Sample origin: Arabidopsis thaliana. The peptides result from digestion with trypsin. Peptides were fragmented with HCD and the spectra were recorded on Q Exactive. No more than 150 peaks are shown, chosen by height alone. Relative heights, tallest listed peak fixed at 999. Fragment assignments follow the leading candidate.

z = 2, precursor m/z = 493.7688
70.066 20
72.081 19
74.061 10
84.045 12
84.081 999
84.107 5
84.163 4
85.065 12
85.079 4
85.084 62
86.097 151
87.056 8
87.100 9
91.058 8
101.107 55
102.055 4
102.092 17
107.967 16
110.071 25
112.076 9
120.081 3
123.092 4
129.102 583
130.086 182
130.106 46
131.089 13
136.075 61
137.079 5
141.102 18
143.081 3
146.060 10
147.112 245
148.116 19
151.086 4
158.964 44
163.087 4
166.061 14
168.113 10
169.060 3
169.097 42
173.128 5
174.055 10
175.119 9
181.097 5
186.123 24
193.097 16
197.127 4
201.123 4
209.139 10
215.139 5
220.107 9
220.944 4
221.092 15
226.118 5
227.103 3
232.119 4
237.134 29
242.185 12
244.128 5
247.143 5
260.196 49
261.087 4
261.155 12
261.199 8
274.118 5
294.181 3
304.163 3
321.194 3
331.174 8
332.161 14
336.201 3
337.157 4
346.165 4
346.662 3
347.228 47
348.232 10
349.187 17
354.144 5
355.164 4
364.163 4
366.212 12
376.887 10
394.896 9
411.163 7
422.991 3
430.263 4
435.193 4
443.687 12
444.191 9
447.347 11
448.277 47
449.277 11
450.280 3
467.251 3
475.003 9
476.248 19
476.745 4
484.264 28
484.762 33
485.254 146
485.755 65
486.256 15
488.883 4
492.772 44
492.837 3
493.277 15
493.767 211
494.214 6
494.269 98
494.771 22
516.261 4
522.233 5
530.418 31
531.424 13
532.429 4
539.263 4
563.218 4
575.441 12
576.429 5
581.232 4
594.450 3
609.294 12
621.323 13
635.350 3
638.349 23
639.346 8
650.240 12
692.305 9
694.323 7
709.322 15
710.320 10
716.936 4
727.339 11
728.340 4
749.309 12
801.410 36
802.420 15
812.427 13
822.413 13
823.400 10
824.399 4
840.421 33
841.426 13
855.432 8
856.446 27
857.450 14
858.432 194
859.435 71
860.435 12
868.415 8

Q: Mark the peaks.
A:
147.11 → y1
260.20 → y2
347.23 → y3
448.28 → y4
638.35 → y5
801.41 → y6
858.43 → y7
186.12 → b2
349.19 → b3
539.26 → b4
727.34 → b6
840.42 → b7
129.10 → y1-H2O
130.09 → y1-NH3
242.19 → y2-H2O
430.26 → y4-H2O
621.32 → y5-NH3
168.11 → b2-H2O
169.10 → b2-NH3
331.17 → b3-H2O
332.16 → b3-NH3
522.23 → b4-NH3
709.32 → b6-H2O
355.16 → b6-H2O++
822.41 → b7-H2O
823.40 → b7-NH3
101.11 → a1
321.19 → a3
812.43 → a7
484.76 → p-H2O++
485.25 → p-NH3++
493.77 → p++
173.13 → internal-SL-CO
193.10 → internal-GY-CO
201.12 → internal-SL
221.09 → internal-GY
354.14 → internal-YW(kyn)
411.16 → internal-GYW(kyn)
74.06 → imm(T)
84.08 → imm(K-NH3)
86.10 → imm(L/I)
136.08 → imm(Y)
87.10 → imm(L/I) M+1
130.11 → y1-H2O M+1
131.09 → y1-NH3 M+1
137.08 → imm(Y) M+1
148.12 → y1 M+1
261.20 → y2 M+1
348.23 → y3 M+1
449.28 → y4 M+1
450.28 → y4 M+2
485.76 → p-NH3++ M+1
486.26 → p-NH3++ M+2
494.27 → p++ M+1
494.77 → p++ M+2
639.35 → y5 M+1
710.32 → b6-H2O M+1
728.34 → b6 M+1
802.42 → y6 M+1
824.40 → b7-NH3 M+1
841.43 → b7 M+1
859.44 → y7 M+1
860.44 → y7 M+2

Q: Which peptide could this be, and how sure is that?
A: KGYW(kyn)TSLK, very likely, 90%

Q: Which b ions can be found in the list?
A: b2, b3, b4, b6 and b7.

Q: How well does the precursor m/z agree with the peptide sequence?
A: m/z (calc) = 493.7689; error = -0.2 ppm.